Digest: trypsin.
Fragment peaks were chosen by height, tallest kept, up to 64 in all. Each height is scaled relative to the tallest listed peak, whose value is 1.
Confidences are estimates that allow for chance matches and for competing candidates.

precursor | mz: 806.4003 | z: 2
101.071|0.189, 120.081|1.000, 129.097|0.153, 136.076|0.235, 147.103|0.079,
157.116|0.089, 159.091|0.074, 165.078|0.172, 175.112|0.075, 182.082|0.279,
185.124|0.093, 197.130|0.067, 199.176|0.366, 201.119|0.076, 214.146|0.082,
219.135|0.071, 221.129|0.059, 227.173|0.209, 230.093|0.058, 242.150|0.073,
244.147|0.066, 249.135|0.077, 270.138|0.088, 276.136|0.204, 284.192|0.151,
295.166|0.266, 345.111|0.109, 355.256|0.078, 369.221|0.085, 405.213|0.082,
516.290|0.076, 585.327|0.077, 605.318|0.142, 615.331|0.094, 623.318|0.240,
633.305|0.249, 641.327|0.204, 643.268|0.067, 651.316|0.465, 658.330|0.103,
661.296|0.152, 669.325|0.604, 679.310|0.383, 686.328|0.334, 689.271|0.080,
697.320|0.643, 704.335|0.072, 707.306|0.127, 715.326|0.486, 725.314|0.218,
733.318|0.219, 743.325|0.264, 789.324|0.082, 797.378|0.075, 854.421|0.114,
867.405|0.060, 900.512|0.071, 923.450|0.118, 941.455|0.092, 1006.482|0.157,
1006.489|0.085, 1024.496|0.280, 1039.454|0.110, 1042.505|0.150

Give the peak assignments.
182.082: y1 +Y | 295.166: y2 +L | 227.173: b2 +II | 284.192: b3 +G | 585.327: b6 +VDS | 854.421: b9 +PDG | 941.455: b10 +S | 1042.505: b11 +T | 405.213: y3-H2O | 923.450: b10-H2O | 1024.496: b11-H2O | 797.378: prec-H2O^2 | 101.071: immonium Q | 120.081: immonium F | 136.076: immonium Y

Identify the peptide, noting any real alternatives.
IIGVDSPDGSTFQLY, probability 99%

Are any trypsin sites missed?
No, none.

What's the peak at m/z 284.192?
The ion b3 gives the peak at m/z 284.192; it corresponds to the first 3 residues (IIG), charge 1+.

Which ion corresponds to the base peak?
m/z 120.081 is labelled immonium F, which refers to the immonium ion of phenylalanine.

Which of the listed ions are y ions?
y1 and y2.